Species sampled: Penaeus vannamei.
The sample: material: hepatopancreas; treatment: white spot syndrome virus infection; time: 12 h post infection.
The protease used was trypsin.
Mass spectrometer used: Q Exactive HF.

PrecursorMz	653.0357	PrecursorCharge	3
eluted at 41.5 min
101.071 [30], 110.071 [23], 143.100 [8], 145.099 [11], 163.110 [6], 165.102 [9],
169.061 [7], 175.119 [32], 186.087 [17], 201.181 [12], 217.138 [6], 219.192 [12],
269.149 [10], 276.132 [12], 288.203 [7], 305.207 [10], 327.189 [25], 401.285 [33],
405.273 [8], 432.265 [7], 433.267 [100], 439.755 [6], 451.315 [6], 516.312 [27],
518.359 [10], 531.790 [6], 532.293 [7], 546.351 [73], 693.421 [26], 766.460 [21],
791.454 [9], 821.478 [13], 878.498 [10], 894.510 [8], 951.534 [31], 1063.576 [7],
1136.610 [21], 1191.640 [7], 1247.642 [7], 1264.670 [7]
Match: [iTRAQ8plex]-QIFQGQGQIHDLIR 0.99
Molecular formula: C80[13C]7H141N26[15N]O24
Monoisotopic mass: 1956.0848 Da
Share of listed intensity explained: 83%
Cleavages seen: 13 of 13
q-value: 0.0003
Source protein: Lectin, mannose-binding, 1 (C7M84_019072, A0A423SFQ4)
Position in protein: 310-323
Precursor neutral mass: 1956.085 Da
Labelled peaks: 101.071 = imm. Q, 110.071 = imm. H, 175.119 = y1, 186.087 = int. QG, 276.132 = int. FQ, 288.203 = y2, 327.189 = y5^2, 401.285 = y3, 405.273 = a1, 433.267 = b1, 516.312 = y4, 518.359 = a2, 531.790 = y9-NH3^2, 532.293 = y9-NH3^2 iso1, 546.351 = b2, 693.421 = b3, 766.460 = y6, 821.478 = b4, 878.498 = b5, 894.510 = y7, 951.534 = y8, 1063.576 = b7, 1136.610 = y10, 1191.640 = b8, 1247.642 = y11-NH3, 1264.670 = y11